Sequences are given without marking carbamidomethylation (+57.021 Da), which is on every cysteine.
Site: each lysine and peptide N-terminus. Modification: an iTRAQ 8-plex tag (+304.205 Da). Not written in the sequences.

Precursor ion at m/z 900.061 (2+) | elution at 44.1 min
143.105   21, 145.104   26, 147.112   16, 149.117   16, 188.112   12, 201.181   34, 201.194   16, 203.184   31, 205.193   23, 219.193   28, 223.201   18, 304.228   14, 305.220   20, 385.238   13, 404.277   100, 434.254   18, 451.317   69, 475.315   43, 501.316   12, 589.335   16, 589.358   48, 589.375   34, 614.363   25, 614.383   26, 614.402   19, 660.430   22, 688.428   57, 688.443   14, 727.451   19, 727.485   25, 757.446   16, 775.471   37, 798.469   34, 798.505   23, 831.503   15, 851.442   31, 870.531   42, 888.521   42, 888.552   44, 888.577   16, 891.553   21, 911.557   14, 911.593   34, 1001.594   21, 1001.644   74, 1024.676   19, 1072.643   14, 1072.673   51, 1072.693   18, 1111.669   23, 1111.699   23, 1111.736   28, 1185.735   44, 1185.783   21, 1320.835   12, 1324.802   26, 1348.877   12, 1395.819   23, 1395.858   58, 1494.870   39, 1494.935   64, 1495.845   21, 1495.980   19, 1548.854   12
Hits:
1) VANVSLLALYK (confidence 0.99)
Intensity explained: 47% | Bond coverage: 10 of 10 | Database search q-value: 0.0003 | Observed mass: 1798.107 Da
Interpreted peaks:
143.105   21 <?>, 145.104   26 <?>, 147.112   16 <?>, 149.117   16 <?>, 188.112   12 <?>, 201.181   34 <?>, 201.194   16 <?>, 203.184   31 <?>, 205.193   23 <?>, 219.193   28 <?>, 223.201   18 <?>, 304.228   14 <?>, 305.220   20 <?>, 385.238   13 <?>, 404.277   100 <b1>, 434.254   18 <?>, 451.317   69 <y1>, 475.315   43 <b2>, 501.316   12 <?>, 589.335   16 <?>, 589.358   48 <b3>, 589.375   34 <?>, 614.363   25 <?>, 614.383   26 <y2>, 614.402   19 <?>, 660.430   22 <?>, 688.428   57 <b4>, 688.443   14 <?>, 727.451   19 <?>, 727.485   25 <?>, 757.446   16 <b5-H2O>, 775.471   37 <b5>, 798.469   34 <?>, 798.505   23 <y4>, 831.503   15 <?>, 851.442   31 <?>, 870.531   42 <b6-H2O>, 888.521   42 <?>, 888.552   44 <b6>, 888.577   16 <?>, 891.553   21 <p-NH3(2+)>, 911.557   14 <?>, 911.593   34 <y5>, 1001.594   21 <?>, 1001.644   74 <b7>, 1024.676   19 <y6>, 1072.643   14 <?>, 1072.673   51 <b8>, 1072.693   18 <?>, 1111.669   23 <?>, 1111.699   23 <y7>, 1111.736   28 <?>, 1185.735   44 <b9>, 1185.783   21 <?>, 1320.835   12 <?>, 1324.802   26 <y9>, 1348.877   12 <?>, 1395.819   23 <?>, 1395.858   58 <y10>, 1494.870   39 <?>, 1494.935   64 <?>, 1495.845   21 <?>, 1495.980   19 <?>, 1548.854   12 <?>

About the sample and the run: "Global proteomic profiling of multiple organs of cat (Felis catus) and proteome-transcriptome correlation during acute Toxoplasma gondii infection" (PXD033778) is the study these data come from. The biological material was derived from Felis catus. Conditions of this sample: time: 7 days post-infection. The protease used was trypsin. These spectra were measured on TripleTOF 5600.